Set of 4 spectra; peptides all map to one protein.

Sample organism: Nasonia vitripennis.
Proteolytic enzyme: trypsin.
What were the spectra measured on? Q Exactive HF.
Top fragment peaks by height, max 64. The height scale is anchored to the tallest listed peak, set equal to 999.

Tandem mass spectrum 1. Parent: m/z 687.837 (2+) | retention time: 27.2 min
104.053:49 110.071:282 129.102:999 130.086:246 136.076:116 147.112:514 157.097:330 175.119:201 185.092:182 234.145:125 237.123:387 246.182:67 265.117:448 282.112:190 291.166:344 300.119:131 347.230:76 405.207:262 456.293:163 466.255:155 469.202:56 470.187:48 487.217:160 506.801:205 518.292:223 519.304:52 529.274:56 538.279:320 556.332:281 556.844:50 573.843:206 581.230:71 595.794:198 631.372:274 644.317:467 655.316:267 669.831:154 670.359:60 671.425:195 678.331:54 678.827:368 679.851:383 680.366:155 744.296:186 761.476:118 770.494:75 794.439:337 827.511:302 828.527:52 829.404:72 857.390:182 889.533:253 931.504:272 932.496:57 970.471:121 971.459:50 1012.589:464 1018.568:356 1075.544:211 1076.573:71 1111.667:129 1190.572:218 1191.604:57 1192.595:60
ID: SPDGSHYILNGSK
Confidence: 99%
Fragment matches: 110.071 immonium H; 129.102 y1-H2O; 130.086 y1-NH3; 136.076 immonium Y; 147.112 y1; 157.097 a2; 185.092 b2; 234.145 y2; 282.112 b3-H2O; 291.166 y3; 300.119 b3; 405.207 y4; 466.255 y8++; 518.292 y5; 529.274 y10-H2O++; 538.279 y10++; 581.230 b6; 595.794 y11++; 631.372 y6; 644.317 y12++; 678.827 precursor-H2O++; 744.296 b7; 794.439 y7; 857.390 b8; 931.504 y8; 970.471 b9; 1075.544 y10; 1190.572 y11
Likely also present: NDKEQTLTVTVK, charge 2, m/z 688.38; its peaks: 246.182 y2; 347.230 y3; 487.217 b4; 761.476 y7; 829.404 b7; 889.533 y8

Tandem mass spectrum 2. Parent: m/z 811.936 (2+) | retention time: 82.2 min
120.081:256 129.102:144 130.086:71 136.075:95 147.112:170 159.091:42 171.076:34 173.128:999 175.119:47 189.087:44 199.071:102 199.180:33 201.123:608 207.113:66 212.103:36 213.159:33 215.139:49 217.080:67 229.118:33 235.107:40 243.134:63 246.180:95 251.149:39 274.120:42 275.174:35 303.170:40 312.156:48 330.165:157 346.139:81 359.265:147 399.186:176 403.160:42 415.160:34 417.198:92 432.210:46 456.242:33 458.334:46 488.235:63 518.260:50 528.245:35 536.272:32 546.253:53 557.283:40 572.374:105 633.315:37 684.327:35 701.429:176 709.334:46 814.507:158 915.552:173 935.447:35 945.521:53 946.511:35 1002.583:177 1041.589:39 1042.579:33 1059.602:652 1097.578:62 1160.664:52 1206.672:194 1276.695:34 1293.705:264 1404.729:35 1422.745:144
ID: SIESFGSTIENVLVK
Confidence: 99%
Fragment matches: 120.081 immonium F; 129.102 y1-H2O; 130.086 y1-NH3; 147.112 y1; 171.076 ST-H2O internal; 173.128 a2; 189.087 ST internal; 199.071 ES-H2O internal; 201.123 b2; 207.113 SF-CO internal; 213.159 VL internal; 215.139 TI internal; 217.080 ES internal; 235.107 SF internal; 243.134 IE internal; 246.180 y2; 312.156 b3-H2O; 330.165 b3; 359.265 y3; 399.186 b4-H2O; 417.198 b4; 456.242 IENV internal; 458.334 y4; 546.253 b5-H2O; 572.374 y5; 814.507 y7; 915.552 y8; 1002.583 y9; 1041.589 y10-H2O; 1042.579 y10-NH3; 1059.602 y10; 1206.672 y11; 1293.705 y12; 1404.729 y13-H2O; 1422.745 y13

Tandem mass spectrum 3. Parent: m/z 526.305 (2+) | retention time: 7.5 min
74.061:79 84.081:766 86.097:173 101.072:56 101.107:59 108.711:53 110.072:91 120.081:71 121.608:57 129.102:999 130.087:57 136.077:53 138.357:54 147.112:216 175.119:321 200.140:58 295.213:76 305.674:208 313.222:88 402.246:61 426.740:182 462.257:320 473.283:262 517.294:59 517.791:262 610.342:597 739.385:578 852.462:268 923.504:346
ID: KAIEHAVQR
Confidence: 99%
Fragment matches: 84.081 immonium K-NH3; 86.097 immonium L/I; 101.072 immonium Q; 101.107 a1; 110.072 immonium H; 175.119 y1; 200.140 b2; 295.213 b3-H2O; 305.674 y5++; 313.222 b3; 402.246 y3; 426.740 y7++; 462.257 y8++; 473.283 y4; 517.294 precursor-H2O++; 517.791 precursor-NH3++; 610.342 y5; 739.385 y6; 852.462 y7; 923.504 y8

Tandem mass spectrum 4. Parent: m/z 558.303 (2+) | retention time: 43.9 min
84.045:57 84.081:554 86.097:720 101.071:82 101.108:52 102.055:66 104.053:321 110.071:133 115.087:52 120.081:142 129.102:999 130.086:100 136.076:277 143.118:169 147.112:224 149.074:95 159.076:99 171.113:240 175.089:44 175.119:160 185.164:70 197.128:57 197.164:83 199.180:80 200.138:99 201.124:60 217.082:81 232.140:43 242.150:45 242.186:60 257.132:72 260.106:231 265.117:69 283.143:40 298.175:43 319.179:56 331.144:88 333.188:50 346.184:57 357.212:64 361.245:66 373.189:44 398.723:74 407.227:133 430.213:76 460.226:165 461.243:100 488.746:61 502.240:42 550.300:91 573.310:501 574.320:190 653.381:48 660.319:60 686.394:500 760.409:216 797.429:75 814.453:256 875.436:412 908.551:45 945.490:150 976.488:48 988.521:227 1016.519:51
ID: VAMQILNNGR
Confidence: 99%
Fragment matches: 84.045 immonium Q-NH3; 86.097 immonium L/I; 101.071 immonium Q; 104.053 immonium M; 143.118 a2; 171.113 b2; 175.119 y1; 232.140 y2; 331.144 AMQ internal; 346.184 y3; 373.189 MQI internal; 430.213 b4; 460.226 y4; 573.310 y5; 686.394 y6; 797.429 y7-NH3; 814.453 y7; 945.490 y8
Likely also present: KLDWLQGTR, charge 2, m/z 558.81; its peaks: 242.186 b2; 333.188 y3; 357.212 b3; 461.243 y4; 760.409 y6; 875.436 y7; 988.521 y8

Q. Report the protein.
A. Very long-chain specific acyl-CoA dehydrogenase, mitochondrial (A0A7M7G2G8).

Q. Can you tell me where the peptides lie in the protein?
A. SPDGSHYILNGSK (215-227), VAMQILNNGR (312-321), KAIEHAVQR (338-346), SIESFGSTIENVLVK (518-532).

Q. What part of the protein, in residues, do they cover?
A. Covered: 47 of 633 residues = 7%.